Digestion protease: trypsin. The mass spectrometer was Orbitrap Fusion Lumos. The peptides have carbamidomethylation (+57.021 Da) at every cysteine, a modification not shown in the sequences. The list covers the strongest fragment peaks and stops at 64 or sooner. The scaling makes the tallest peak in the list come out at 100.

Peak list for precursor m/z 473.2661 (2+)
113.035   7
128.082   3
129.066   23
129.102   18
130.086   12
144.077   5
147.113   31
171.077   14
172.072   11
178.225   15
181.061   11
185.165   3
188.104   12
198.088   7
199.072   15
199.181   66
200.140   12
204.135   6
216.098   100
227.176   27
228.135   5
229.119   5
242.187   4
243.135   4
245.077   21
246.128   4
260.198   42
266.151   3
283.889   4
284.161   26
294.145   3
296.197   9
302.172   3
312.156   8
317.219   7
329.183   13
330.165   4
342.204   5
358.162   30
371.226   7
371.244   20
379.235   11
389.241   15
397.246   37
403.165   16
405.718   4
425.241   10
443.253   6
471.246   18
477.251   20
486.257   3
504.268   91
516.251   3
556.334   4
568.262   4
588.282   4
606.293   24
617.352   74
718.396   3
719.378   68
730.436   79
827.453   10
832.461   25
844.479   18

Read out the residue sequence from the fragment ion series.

With a charge of 2+, the precursor at m/z 473.2661 amounts to 944.518 Da as a neutral molecule.

The y ladder begins at 19.018 (water plus a proton) and is read from the C-terminus:
y1 147.113: +128.095 = K
y2 260.198: +113.085 = L/I
y3 389.241: +129.043 = E
y4 504.268: +115.027 = D
y5 617.352: +113.084 = L/I
y6 730.436: +113.084 = L/I
y7 844.479: +114.043 = N
Last y ion to whole peptide (MH+): 101.05 = T

The b series is read from the N-terminus and starts from a proton (1.007):
b2 216.098: +215.091 = a gap that fits N + T, or Q + S (order open)
b3 329.183: +113.085 = L/I

So the match is TNLIDELK, and its mass works out to 944.518 Da. The mass differences alone cannot distinguish L from I.

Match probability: 0.99
Interpreted peaks: [(147.113, "y1"), (260.198, "y2"), (389.241, "y3"), (504.268, "y4"), (617.352, "y5"), (730.436, "y6"), (844.479, "y7"), (216.098, "b2"), (329.183, "b3"), (129.102, "y1-H2O"), (130.086, "y1-NH3"), (242.187, "y2-H2O"), (371.226, "y3-H2O"), (486.257, "y4-H2O"), (827.453, "y7-NH3"), (198.088, "b2-H2O"), (199.072, "b2-NH3"), (312.156, "b3-NH3"), (425.241, "b4-NH3"), (188.104, "a2"), (200.140, "internal-NL-CO"), (228.135, "internal-NL"), (229.119, "internal-ID"), (243.135, "internal-EL"), (245.077, "internal-DE"), (342.204, "internal-LID"), (358.162, "internal-IDE"), (471.246, "internal-LIDE")]
Another precursor seems to contribute: ILLECLGK/2 at m/z 473.28, with y2 204.135, b2 227.176, y3 317.219, y4 477.251, y5 606.293, y6 719.378, y7 832.461